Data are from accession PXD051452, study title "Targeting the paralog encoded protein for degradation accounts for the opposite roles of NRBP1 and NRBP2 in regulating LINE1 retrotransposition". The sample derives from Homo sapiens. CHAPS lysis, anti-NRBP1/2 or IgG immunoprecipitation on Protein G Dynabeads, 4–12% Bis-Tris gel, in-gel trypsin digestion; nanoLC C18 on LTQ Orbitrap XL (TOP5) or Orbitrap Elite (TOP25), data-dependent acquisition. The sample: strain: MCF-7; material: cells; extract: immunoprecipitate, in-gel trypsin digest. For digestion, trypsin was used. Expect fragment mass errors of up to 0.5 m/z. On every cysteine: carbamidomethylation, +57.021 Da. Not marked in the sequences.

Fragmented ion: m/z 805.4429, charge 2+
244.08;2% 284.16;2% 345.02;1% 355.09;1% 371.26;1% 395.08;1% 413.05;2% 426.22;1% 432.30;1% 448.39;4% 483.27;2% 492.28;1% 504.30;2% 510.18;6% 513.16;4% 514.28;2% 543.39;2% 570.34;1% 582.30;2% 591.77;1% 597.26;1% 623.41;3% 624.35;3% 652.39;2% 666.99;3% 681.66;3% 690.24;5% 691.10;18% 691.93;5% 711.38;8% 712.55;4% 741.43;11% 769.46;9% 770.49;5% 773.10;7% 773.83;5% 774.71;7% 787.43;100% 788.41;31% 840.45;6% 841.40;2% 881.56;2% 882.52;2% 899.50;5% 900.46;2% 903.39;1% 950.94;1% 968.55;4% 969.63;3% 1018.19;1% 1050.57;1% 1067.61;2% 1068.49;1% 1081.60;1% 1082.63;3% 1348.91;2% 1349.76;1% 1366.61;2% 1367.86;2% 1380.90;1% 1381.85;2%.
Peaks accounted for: 543.39 = y5; 711.38 = y7 +PA; 840.45 = y8 +E; 691.10 = y13^2+; 770.49 = b8; 899.50 = b9 +E; 1067.61 = b11 +PA; 1366.61 = b14 +PTT; 881.56 = b9-H2O; 712.55 = y7 isotope; 841.40 = y8 isotope; 900.46 = b9 isotope; 1068.49 = b11 isotope
Leading candidate: GTAPTTLKEPAPTTPK
Confidence: 99%
Bond coverage: 5 of 15
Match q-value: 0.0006
Precursor neutral mass: 1608.871 Da